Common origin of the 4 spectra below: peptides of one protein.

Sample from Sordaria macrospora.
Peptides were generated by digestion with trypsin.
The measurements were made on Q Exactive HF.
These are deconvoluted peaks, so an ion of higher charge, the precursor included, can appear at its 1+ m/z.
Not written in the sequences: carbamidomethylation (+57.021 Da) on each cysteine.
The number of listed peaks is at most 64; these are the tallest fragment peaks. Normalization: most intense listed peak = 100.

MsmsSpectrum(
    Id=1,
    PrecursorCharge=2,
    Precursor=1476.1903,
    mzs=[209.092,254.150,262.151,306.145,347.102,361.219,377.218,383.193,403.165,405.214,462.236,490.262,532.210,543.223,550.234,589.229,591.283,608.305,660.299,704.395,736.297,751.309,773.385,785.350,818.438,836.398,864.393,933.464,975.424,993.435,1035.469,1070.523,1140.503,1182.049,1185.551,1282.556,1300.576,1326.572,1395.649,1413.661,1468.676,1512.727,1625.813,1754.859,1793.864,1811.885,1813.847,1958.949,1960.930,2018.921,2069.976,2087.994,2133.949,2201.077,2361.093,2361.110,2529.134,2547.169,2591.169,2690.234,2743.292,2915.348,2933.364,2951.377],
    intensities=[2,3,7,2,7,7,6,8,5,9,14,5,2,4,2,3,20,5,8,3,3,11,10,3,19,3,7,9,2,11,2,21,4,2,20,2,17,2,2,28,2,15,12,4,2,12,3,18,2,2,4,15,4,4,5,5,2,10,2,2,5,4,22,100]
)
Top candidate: (pyro)-QPPVGECIEFGELVLDDHDNLTEVSR (prob. 0.99)
Peak assignments: {"b2": 209.092, "internal PVG": 254.150, "y2": 262.151, "b3": 306.145, "internal GEC": 347.102, "y3": 361.219, "a4": 377.218, "internal PVGE": 383.193, "internal ECI": 403.165, "b4": 405.214, "b5": 462.236, "y4": 490.262, "internal ECIE": 532.210, "internal PVGEC": 543.223, "internal CIEF": 550.234, "b6": 591.283, "y6": 704.395, "b7": 751.309, "y7": 818.438, "a8": 836.398, "b8": 864.393, "y8": 933.464, "b9-H2O": 975.424, "b9": 993.435, "y9": 1070.523, "b10": 1140.503, "y10": 1185.551, "y11": 1300.576, "b12": 1326.572, "y12-H2O": 1395.649, "y12": 1413.661, "y13": 1512.727, "y14": 1625.813, "y15": 1754.859, "y16-H2O": 1793.864, "y16": 1811.885, "y17": 1958.949, "b18": 2018.921, "y18-H2O": 2069.976, "y18": 2087.994, "b19": 2133.949, "y19": 2201.077, "b21": 2361.093, "y20": 2361.110, "y22": 2547.169, "b23": 2591.169, "b24": 2690.234, "y24": 2743.292, "parent": 2951.377}

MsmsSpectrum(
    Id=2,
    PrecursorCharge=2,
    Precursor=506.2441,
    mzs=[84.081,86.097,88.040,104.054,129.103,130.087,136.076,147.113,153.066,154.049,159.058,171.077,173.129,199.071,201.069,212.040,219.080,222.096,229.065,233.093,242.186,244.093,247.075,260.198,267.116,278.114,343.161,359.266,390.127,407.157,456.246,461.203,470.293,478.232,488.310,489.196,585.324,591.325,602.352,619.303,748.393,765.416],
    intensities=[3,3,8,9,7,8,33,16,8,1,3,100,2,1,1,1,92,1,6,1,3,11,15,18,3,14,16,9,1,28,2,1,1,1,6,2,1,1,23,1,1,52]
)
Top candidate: DMYNEVLK (prob. 0.99)
Peak assignments: {"immonium K-NH3": 84.081, "immonium L/I": 86.097, "a1": 88.040, "immonium M": 104.054, "y1-H2O": 129.103, "y1-NH3": 130.087, "immonium Y": 136.076, "y1": 147.113, "a2": 219.080, "b2-H2O": 229.065, "y2-H2O": 242.186, "internal NE": 244.093, "b2": 247.075, "y2": 260.198, "internal YN": 278.114, "internal NEV": 343.161, "y3": 359.266, "internal YNE": 407.157, "internal NEVL": 456.246, "y4": 488.310, "y5-NH3": 585.324, "y5": 602.352, "y6-NH3": 748.393, "y6": 765.416}

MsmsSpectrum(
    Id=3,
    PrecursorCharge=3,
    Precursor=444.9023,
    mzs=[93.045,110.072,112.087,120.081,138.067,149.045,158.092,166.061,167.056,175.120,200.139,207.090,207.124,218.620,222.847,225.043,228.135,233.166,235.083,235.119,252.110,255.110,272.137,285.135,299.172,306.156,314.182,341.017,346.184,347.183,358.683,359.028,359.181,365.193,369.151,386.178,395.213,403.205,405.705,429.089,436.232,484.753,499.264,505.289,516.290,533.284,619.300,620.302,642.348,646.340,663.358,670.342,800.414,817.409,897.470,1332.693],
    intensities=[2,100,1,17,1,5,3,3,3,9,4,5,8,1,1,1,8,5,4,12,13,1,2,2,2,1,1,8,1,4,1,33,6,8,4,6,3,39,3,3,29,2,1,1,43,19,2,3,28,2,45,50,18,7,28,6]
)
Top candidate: HNLAPHFIGGNR (prob. 0.99)
Peak assignments: {"immonium H": 110.072, "immonium R-NH3": 112.087, "immonium F": 120.081, "y1-NH3": 158.092, "y1": 175.120, "internal NL-CO": 200.139, "internal PH-CO": 207.124, "b4^2": 218.620, "internal NL": 228.135, "b2-NH3": 235.083, "internal PH": 235.119, "b2": 252.110, "y2-NH3": 272.137, "internal HF": 285.135, "internal NLA": 299.172, "internal APH": 306.156, "y3": 346.184, "b3-H2O": 347.183, "b3": 365.193, "y4-NH3": 386.178, "y4": 403.205, "b4": 436.232, "y9^2": 484.753, "y5-NH3": 499.264, "a5": 505.289, "y5": 516.290, "b5": 533.284, "a6": 642.348, "y6": 663.358, "b6": 670.342, "y7": 800.414, "b7": 817.409, "y8": 897.470, "parent": 1332.693}

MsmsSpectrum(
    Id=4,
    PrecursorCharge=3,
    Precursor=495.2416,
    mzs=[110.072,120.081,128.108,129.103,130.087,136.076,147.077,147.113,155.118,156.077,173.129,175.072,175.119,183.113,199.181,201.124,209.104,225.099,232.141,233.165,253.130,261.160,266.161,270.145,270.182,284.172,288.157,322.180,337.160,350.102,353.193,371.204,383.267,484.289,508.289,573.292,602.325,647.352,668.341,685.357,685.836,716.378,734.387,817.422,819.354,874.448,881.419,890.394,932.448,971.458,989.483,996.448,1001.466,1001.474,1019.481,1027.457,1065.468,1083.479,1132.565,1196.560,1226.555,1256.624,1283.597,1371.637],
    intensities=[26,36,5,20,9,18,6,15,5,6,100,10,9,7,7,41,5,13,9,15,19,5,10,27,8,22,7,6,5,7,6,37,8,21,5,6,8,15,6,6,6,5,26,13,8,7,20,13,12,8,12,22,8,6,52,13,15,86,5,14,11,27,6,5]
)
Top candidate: ISSISDM(ox)SYLSHK (prob. 0.99)
Peak assignments: {"immonium H": 110.072, "y1-H2O": 129.103, "y1-NH3": 130.087, "immonium Y": 136.076, "internal SS-CO": 147.077, "y1": 147.113, "a2": 173.129, "internal SS": 175.072, "b2-H2O": 183.113, "b2": 201.124, "internal SH": 225.099, "y2-H2O": 266.161, "b3-H2O": 270.145, "y2": 284.172, "b3": 288.157, "internal SDM(ox)": 350.102, "y3-H2O": 353.193, "y3": 371.204, "y4": 484.289, "y5": 647.352, "y6-H2O": 716.378, "y6": 734.387, "y7-CH4SO": 817.422, "b8-H2O": 819.354, "y7": 881.419, "y8-CH4SO": 932.448, "y8": 996.448, "y9-CH4SO": 1019.481, "y9-H2O": 1065.468, "y9": 1083.479, "y10-CH4SO": 1132.565, "y10": 1196.560, "y11": 1283.597}

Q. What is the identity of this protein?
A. Biotin carboxylase (SMACR_09567, A0A8S8ZG96).